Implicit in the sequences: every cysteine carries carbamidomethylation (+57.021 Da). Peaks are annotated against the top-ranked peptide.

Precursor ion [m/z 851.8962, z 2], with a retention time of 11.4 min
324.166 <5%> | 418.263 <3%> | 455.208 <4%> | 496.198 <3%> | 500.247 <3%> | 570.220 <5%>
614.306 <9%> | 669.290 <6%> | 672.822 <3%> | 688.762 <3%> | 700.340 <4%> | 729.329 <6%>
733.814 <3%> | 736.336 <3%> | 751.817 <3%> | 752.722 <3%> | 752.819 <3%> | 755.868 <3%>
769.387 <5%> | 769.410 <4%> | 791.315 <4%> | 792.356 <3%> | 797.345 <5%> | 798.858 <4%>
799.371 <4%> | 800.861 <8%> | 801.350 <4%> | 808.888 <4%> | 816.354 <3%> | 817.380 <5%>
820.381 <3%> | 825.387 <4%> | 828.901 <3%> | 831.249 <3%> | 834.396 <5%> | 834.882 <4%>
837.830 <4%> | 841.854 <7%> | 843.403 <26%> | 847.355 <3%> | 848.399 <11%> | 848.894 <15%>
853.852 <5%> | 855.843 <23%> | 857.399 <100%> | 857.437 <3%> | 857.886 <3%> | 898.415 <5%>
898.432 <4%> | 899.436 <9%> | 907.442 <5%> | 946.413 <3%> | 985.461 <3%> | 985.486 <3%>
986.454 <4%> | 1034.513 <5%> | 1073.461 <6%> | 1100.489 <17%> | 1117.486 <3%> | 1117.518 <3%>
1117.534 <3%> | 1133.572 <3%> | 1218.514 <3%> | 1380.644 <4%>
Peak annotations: {"b3": 324.17, "y4": 418.26, "b4": 455.21, "b5": 570.22, "b6": 669.29, "b7": 797.35, "y15-H2O^2+": 799.37, "prec-NH3^2+": 843.40, "y10": 1034.51, "y11": 1133.57}
Leading candidate: SHVMDVQGSTQDSAIK
Confidence: 90%
Chemical formula: C69H115N21O27S
Monoisotopic mass: 1701.7992 Da
Precursor error: -12.5 ppm
Share of listed intensity explained: 15%
Backbone bonds with an ion: 6 of 15
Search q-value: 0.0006
Precursor neutral mass: 1701.778 Da

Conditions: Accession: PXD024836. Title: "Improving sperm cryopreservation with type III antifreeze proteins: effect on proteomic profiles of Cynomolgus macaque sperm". Conditions of this sample: organism: Macaca fascicularis; material: sperm. Proteolysis was carried out with trypsin. Acquisition was done on timsTOF Pro.